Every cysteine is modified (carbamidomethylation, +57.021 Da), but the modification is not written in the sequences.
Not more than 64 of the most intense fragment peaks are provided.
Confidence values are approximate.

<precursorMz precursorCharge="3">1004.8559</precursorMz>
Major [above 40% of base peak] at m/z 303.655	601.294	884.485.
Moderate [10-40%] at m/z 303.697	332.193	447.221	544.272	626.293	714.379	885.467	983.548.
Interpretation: NFGGLTAVGDVTLELNEGELVGLIGPN[+0.9840]GAGK [0.60]
Measured neutral mass: 3011.546 Da
What each peak is:
332.193: y4
447.221: y5
544.272: y6
601.294: y7
714.379: y8
884.485: y10
983.548: y11

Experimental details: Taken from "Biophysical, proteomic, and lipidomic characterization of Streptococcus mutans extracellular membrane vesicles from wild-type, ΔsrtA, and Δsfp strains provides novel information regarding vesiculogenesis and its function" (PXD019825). The sample comes from Streptococcus mutans serotype C. Sample details: material: cytoplasmic membrane; medium: Terleckyj defined medium; genotype: wild type. The peptides result from digestion with trypsin. Measured on Q Exactive HF.